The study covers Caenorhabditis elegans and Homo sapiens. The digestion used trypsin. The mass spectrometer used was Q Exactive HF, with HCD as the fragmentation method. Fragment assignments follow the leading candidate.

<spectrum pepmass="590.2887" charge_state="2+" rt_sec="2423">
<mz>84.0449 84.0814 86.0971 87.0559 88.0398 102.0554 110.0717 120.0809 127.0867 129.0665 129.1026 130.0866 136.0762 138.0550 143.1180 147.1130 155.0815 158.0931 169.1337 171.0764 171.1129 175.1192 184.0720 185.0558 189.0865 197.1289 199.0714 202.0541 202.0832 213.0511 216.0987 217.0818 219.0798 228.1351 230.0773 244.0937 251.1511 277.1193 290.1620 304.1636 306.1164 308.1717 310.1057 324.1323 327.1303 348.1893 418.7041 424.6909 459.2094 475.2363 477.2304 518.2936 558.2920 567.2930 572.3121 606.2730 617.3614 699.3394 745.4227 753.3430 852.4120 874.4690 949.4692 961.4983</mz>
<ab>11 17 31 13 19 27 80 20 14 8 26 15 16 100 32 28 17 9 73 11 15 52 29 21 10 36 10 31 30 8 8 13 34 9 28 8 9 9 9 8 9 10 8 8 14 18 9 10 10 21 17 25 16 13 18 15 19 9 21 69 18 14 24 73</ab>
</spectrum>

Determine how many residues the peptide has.
A total of 10 residues.

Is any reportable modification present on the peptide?
Yes, the peptide is modified: oxidation on M2.

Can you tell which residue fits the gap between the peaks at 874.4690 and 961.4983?
The spacing comes out at 87.0293. That corresponds to serine (S), residue mass 87.0320.

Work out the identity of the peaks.
y1 175.1192, y2 304.1636, y4 518.2936, y5 617.3614, y6 745.4227, y7 874.4690, y8 961.4983, b2 219.0798, b3 306.1164, y1-NH3 158.0931, b2-CH4SO 155.0815, prec-CH4SO++ 558.2920, imm. E-H2O 84.0449, imm. L/I 86.0971, imm. E 102.0554

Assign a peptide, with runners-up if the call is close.
AM(+15.99)SEQVTLER
Est. probability: 99%
Probable second peptide in the scan: NDPVFEENSK/2 at m/z 589.77, with y1 147.1130, b2 230.0773, b3 327.1303, y3 348.1893, y4 477.2304, y5 606.2730, y6 753.3430, y7 852.4120, y8 949.4692